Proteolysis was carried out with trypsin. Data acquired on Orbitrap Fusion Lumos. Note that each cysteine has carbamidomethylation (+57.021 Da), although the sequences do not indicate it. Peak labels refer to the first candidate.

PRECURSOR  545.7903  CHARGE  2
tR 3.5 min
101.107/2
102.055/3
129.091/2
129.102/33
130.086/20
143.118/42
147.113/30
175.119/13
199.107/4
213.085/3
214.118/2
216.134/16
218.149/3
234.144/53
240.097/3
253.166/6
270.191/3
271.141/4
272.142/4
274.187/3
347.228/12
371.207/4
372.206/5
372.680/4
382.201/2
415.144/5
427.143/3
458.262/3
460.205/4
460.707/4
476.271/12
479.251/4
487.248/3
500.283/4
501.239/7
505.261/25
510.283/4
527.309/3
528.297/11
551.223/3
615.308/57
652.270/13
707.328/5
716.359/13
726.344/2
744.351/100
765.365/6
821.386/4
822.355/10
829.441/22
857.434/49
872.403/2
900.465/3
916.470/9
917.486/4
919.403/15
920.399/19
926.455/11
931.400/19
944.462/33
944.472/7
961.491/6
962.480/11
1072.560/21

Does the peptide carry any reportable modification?
No modification to report.

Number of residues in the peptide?
Number of residues: 9.

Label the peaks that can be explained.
{"147.113": "y1 +K", "234.144": "y2 +S", "347.228": "y3 +L", "476.271": "y4 +E", "821.386": "y7 +TED", "270.191": "b2 +LR", "500.283": "b4 +TE", "615.308": "b5 +D", "744.351": "b6 +E", "372.680": "b6²⁺", "857.434": "b7 +L", "944.472": "b8 +S", "129.102": "y1-H2O", "130.086": "y1-NH3", "216.134": "y2-H2O", "458.262": "y4-H2O", "253.166": "b2-NH3", "726.344": "b6-H2O", "926.455": "b8-H2O", "716.359": "a6", "829.441": "a7", "916.470": "a8", "101.107": "immonium K", "102.055": "immonium E"}

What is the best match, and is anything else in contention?
LRTEDELSK
Probability correct: 0.99